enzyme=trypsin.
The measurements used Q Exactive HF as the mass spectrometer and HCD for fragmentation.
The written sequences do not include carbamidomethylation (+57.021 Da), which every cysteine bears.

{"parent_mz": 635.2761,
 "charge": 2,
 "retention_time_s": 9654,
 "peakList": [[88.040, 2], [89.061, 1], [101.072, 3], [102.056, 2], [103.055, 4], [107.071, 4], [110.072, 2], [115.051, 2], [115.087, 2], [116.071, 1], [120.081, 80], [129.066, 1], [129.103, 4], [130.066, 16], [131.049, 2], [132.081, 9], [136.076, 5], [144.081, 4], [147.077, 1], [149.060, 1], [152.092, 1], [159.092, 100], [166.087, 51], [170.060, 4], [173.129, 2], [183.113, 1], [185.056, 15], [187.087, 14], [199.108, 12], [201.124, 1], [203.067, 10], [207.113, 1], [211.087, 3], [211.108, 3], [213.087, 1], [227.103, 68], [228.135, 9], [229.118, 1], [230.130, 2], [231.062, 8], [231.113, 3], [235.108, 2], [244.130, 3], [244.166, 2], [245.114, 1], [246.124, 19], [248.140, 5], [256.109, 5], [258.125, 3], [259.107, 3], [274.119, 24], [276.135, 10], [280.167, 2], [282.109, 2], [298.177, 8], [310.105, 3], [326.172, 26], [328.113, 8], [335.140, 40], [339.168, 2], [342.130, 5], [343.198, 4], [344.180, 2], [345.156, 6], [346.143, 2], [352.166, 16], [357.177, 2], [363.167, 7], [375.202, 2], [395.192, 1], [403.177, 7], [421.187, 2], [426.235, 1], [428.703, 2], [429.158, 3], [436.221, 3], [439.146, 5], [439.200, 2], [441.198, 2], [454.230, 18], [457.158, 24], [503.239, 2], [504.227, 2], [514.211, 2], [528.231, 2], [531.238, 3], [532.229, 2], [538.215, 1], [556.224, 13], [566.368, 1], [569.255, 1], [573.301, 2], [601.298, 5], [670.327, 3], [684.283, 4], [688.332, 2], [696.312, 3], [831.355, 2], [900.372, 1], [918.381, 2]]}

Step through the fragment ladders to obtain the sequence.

The 2+ precursor ion, m/z 635.2761, has neutral mass 1268.538 Da.

The y-ion series, read from the C-terminus, with a start of 19.018 (water plus a proton):
y1 166.087: +147.069 = F
y2 352.166: +186.079 = W
y3 439.200: +87.034 = S
The last y ion falls 830.34 short of MH+, which corresponds to an unresolved gap

Beginning at a proton (1.007), read the b ions from the N-terminus:
b2 231.062: +230.055 = tentatively D + D
b3 328.113: +97.051 = P
b4 457.158: +129.045 = E
b5 556.224: +99.066 = V
b6 684.283: +128.059 = Q
b7 831.355: +147.072 = F
b8 918.381: +87.026 = S
Step from the final b ion to the whole peptide (MH+ - H2O): 333.15 = a gap that could be F + W

Sequence with mass gaps: [230.055 Da]PEVQFSWF.

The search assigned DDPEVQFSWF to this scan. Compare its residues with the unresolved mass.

230.055 Da is DD, whose residues add up to 230.054.
The peptide's calculated mass is 1268.535 Da.

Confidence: secure
Interpreted peaks: 88.04 = a1; 101.07 = imm(Q); 102.06 = imm(E); 120.08 = imm(F); 159.09 = imm(W); 166.09 = y1; 199.11 = int PE-CO; 201.12 = int EV-CO; 203.07 = a2; 207.11 = int FS-CO; 211.11 = int EV-H2O; 213.09 = int DP; 227.10 = int PE; 228.14 = int VQ; 229.12 = int EV; 231.06 = b2; 235.11 = int FS; 246.12 = int SW-CO; 248.14 = int QF-CO; 256.11 = int SW-H2O; 274.12 = int SW; 276.14 = int QF; 310.11 = b3-H2O; 326.17 = int PEV; 328.11 = b3; 339.17 = int EVQ-H2O; 342.13 = int DPE; 345.16 = int QFS-H2O; 352.17 = y2; 357.18 = int EVQ; 363.17 = int QFS; 375.20 = int VQF; 421.19 = y3-H2O; 439.15 = b4-H2O; 439.20 = y3; 441.20 = int DPEV; 454.23 = int PEVQ; 457.16 = b4; 528.23 = a5; 538.22 = b5-H2O; 556.22 = b5; 601.30 = int PEVQF; 684.28 = b6; 688.33 = int PEVQFS; 696.31 = y5-H2O; 831.36 = b7; 900.37 = b8-H2O; 918.38 = b8